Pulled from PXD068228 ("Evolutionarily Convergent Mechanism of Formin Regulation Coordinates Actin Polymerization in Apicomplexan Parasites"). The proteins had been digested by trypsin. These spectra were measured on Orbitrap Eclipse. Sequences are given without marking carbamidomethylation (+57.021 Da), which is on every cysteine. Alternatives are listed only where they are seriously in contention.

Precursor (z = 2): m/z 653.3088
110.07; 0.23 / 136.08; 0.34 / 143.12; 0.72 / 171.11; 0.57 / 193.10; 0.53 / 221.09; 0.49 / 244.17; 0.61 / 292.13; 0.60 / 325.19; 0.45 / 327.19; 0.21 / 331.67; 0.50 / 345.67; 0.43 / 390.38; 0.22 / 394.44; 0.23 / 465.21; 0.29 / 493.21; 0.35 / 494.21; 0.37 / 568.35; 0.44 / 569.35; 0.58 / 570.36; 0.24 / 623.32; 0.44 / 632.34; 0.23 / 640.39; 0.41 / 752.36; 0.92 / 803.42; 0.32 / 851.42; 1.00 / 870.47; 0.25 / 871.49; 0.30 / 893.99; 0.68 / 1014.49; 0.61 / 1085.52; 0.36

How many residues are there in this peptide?
Peptide length = 11 residues.

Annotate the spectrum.
623.32 is y5+; 752.36 is y6+ +E; 851.42 is y7+ +V; 1014.49 is y8+ +Y; 1085.52 is y9+ +A; 221.09 is b2+ +GY; 292.13 is b3+ +A; 193.10 is a2+; 136.08 is imm(Y)

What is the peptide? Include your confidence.
#1 GYAYVEFDSVR - 99%

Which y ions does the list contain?
y5, y6, y7, y8 and y9.

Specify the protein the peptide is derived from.
RNA recognition motif-containing protein (TGME49_306600, A0A125YLJ2), residues 49 to 59.